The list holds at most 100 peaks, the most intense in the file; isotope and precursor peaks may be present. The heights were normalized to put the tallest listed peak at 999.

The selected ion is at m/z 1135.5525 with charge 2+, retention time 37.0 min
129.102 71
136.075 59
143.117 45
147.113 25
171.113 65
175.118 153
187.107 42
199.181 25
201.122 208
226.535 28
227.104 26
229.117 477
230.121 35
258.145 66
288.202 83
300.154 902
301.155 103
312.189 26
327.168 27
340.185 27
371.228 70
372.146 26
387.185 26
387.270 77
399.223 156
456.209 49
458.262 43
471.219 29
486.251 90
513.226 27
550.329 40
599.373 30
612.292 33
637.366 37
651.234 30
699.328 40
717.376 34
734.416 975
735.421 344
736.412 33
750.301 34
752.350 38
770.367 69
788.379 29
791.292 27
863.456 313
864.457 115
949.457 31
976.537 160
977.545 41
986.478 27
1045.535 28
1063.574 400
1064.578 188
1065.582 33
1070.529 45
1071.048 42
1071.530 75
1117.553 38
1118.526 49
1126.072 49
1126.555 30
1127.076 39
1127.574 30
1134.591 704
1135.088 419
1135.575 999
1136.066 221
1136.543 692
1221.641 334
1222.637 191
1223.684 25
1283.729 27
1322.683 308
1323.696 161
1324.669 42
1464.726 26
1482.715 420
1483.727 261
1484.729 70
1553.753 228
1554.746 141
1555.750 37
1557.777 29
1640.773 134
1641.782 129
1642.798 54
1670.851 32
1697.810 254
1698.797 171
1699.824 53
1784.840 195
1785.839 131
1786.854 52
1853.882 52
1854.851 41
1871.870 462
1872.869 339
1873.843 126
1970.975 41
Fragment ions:
y1	175.118
y2	288.202
y3	387.270
y4	550.329
y5	637.366
y6	734.416
y7	863.456
y8	976.537
y9	1063.574
y11	1221.641
y12	1322.683
y13	1482.715
y14	1553.753
y15	1640.773
y16	1697.810
y17	1784.840
y18	1871.870
b2	229.117
b3	300.154
b4	399.223
b5	486.251
b9	788.379
y18-NH3	1854.851
b7-H2O	612.292
b8-H2O	699.328
b9-H2O	770.367
a2	201.122
a4	371.228
a5	458.262
internal AV-CO	143.117
internal AV	171.113
internal VS	187.107
internal EP	227.104
internal AVS	258.145
internal LEP	340.185
imm. Y	136.075
b2+i	230.121
b3+i	301.155
y6+i	735.421
y7+i	864.457
y8+i	977.545
y9+i	1064.578
y9+2i	1065.582
y11+i	1222.637
y12+i	1323.696
y13+i	1483.727
y13+2i	1484.729
y14+i	1554.746
y14+2i	1555.750
y15+i	1641.782
y15+2i	1642.798
y17+i	1785.839
y17+2i	1786.854
y18+i	1872.869
Interpretation: DIAVSSGSAC[Carbamidomethyl]TSASLEPSYVLR, 0.50; alternatively DLAVSSGSAC[Carbamidomethyl]TSASLEPSYVLR, 0.50
The sequence fits with Ile and with Leu.

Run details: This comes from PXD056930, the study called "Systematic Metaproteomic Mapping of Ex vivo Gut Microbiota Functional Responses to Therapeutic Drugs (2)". The sample: organism: human gut metagenome; material: feces (ex vivo cultured gut microbiota). Digestion of the proteins employed trypsin. Instrument: Orbitrap Exploris 480, HCD.